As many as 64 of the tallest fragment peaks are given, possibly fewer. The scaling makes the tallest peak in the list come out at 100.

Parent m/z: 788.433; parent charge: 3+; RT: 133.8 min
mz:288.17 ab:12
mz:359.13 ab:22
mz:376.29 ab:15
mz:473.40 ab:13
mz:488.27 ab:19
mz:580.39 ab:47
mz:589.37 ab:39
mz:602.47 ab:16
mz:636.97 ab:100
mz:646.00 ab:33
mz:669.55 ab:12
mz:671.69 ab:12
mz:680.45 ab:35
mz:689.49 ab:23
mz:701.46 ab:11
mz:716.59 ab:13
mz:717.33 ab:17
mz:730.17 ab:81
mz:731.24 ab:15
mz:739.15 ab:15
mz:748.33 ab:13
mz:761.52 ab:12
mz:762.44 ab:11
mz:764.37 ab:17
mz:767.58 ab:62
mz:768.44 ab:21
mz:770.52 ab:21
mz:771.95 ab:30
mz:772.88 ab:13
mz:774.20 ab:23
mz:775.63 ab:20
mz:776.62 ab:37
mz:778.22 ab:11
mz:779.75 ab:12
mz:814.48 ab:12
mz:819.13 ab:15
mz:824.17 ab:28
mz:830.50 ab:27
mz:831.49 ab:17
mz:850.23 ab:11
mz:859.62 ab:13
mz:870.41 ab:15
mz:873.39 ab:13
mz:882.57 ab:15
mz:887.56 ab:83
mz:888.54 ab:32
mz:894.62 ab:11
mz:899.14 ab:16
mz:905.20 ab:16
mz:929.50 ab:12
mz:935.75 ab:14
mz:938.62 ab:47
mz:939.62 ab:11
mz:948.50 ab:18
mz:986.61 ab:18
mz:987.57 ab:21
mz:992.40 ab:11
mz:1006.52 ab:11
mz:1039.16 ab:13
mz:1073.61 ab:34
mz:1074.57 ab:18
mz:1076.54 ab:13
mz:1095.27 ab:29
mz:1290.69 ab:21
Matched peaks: 288.17 (y2), 488.27 (y4), 589.37 (y5), 717.33 (y6), 830.50 (y7), 887.56 (y8), 986.61 (y9), 1073.61 (y10), 748.33 (b5), 948.50 (b7), 1076.54 (b8), 1290.69 (b10), 646.00 (b10^2+), 689.49 (b11^2+), 739.15 (b12^2+), 767.58 (b13^2+), 824.17 (b14^2+), 938.62 (b16^2+), 1095.27 (b19^2+), 636.97 (b10-H2O^2+), 680.45 (b11-H2O^2+), 730.17 (b12-H2O^2+), 929.50 (b16-H2O^2+), 359.13 (y3 or y6^2+), 831.49 (y7 isotope), 888.54 (y8 isotope), 1074.57 (y10 isotope)
Assignment: [TMT6plex]-TMGTQTVQTISVGLQTEALR (prob. 0.99)
Explained intensity: 59%
Bonds covered: 12 of 19
Protein: Microtubule cross-linking factor 1 (MTCL1, Q9Y4B5)
Taxon: Homo sapiens
Observed mass: 2362.277 Da
Residues whose order the peaks leave open: T1-Q5, T6-V7, T9-I10, E17-A18

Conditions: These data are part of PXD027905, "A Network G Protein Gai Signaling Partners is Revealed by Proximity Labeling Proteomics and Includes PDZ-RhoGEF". The sample comes from Homo sapiens. Proteins were digested with trypsin. Mass spectrometer: Orbitrap Fusion. Fragmentation method: CID. Fragment m/z values are accurate only to about 0.5.